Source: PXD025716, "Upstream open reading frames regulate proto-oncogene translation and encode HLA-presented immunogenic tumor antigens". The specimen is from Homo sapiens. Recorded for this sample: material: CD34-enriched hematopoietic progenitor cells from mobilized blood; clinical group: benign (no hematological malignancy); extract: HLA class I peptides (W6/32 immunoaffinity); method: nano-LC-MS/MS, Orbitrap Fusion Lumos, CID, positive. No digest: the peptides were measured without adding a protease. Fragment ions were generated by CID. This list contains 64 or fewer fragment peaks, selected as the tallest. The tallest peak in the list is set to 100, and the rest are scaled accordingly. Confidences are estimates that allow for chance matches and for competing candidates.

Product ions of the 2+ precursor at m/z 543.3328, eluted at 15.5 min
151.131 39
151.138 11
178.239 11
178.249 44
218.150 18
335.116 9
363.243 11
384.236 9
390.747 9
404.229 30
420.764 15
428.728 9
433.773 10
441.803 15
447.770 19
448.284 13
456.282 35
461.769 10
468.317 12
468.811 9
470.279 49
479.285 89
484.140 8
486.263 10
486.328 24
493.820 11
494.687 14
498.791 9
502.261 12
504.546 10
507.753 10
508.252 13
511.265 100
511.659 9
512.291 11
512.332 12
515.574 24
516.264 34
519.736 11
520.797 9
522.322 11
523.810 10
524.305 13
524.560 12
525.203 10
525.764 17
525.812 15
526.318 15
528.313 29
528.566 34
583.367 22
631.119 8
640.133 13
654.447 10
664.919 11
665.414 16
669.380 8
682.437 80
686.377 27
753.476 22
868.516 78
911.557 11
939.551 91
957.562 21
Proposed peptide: RLNKAVWAK (confidence 0.99)
Molecular formula: C50H84N16O11; Monoisotopic mass: 1084.6505 Da; Intensity explained: 31%; Backbone bonds with an ion: 6 of 8; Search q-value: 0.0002; From protein: Large ribosomal subunit protein eL31 (RPL31, P62899); Precursor neutral mass: 1084.651 Da
Fragment matches: 218.15 y2, 384.24 b3, 404.23 y3, 461.77 b8-NH3++, 470.28 b8++, 512.33 b4, 583.37 b5, 665.41 b6-NH3, 682.44 b6, 868.52 b7, 911.56 a8, 939.55 b8